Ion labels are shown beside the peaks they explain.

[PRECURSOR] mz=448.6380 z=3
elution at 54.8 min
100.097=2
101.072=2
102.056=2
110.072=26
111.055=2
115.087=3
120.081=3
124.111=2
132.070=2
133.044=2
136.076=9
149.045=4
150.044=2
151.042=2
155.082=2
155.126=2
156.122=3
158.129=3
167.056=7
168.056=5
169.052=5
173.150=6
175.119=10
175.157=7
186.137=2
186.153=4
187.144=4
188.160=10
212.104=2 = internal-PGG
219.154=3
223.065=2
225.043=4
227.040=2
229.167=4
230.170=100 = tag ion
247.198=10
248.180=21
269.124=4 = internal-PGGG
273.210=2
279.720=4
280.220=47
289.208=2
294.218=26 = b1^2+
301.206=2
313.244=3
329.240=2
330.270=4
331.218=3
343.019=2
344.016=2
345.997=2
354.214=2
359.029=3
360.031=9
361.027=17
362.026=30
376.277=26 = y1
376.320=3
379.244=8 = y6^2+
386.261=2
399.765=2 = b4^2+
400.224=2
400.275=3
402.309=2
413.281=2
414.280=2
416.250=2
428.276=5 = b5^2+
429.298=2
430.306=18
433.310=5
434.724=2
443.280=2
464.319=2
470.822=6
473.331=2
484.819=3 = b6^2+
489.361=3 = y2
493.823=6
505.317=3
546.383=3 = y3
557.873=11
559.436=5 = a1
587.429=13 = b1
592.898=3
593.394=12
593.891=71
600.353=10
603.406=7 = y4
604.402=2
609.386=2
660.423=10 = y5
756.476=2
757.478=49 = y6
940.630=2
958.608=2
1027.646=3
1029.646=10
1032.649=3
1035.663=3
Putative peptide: (tmt)-K(tmt)PGGGLK(tmt) (confidence 99%)
Mods: a TMT 6/10/11-plex tag on the N-terminus, a TMT 6/10/11-plex tag on K1 and a TMT 6/10/11-plex tag on K7
Molecular formula: C53[13C]12H113N12[15N]3O14
Theoretical neutral mass: 1342.8905 Da
Precursor error: +1.2 ppm
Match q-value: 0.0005
From protein: Inter-alpha-trypsin inhibitor heavy chain H4 (ITIH4, Q3T052)
Organism: Bos taurus
Neutral mass: 1342.892 Da

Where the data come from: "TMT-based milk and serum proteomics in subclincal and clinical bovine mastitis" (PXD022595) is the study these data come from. The analysed material came from Bos taurus. BCA protein assay; 35 µg protein reduced (DTT), alkylated (IAA), acetone-precipitated, trypsin-digested; TMT sixplex labelling with pooled internal standard; DDA LC-MS/MS on Q Exactive. Experimental condition: material: serum. Enzyme: trypsin. The spectra were recorded on Q Exactive.